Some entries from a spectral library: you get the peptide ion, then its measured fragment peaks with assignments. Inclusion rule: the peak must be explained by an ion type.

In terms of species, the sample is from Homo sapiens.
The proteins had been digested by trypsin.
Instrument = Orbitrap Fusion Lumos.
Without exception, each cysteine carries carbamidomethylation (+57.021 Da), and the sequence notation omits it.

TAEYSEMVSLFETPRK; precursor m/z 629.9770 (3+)
120.081[15] Imm-F,136.076[19] Imm-Y,145.097[100] a_2,173.092[76] b_2,201.087[13] internal-AE,217.082[21] internal-SE,
231.115[9] internal-MV,302.135[29] b_3,348.122[10] internal-SEM,380.145[19] internal-EYS,389.218[12] y_6++,400.267[28] y_3,
447.194[12] b_4-H2O,489.276[13] y_8++,501.314[37] y_4,668.852[15] y_11++,712.365[25] y_12++,777.426[63] y_6,
793.899[31] y_13++,858.424[19] y_14++,890.513[34] y_7,977.542[87] y_8,1076.604[40] y_9,1207.645[18] y_10
Certainty: high, 99%

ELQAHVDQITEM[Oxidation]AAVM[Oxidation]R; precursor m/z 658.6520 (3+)
101.071[10] Imm-Q,110.071[22] Imm-H,175.119[25] y_1,203.102[15] internal-TE-CO,209.104[11] internal-AH,215.139[37] a_2,
225.123[11] b_2-H2O,231.098[15] internal-TE,322.154[23] y_2,323.672[22] y_6-CH4SO++,353.181[34] b_3-H2O,355.670[9] y_6++,
357.225[15] y_3-CH4SO,371.194[11] b_3,378.131[10] internal-TEM[Oxidation],421.222[27] y_3,428.261[42] y_4-CH4SO,452.220[12] b_8-H2O++,
461.226[15] b_8++,492.260[56] y_4,499.299[48] y_5-CH4SO,559.287[17] b_10-H2O++,563.299[57] y_5,568.292[18] b_10++,
579.289[15] b_5,646.336[56] y_6-CH4SO,660.355[12] b_6-H2O,678.357[27] b_6,710.336[48] y_6,775.375[53] b_7-H2O,
793.387[24] b_7,839.377[44] y_7,876.427[49] y_8-CH4SO,903.427[53] b_8-H2O,921.445[100] b_8,940.424[50] y_8,
1016.514[16] b_9-H2O,1034.533[38] b_9,1117.562[10] b_10-H2O
Certainty: high, 99%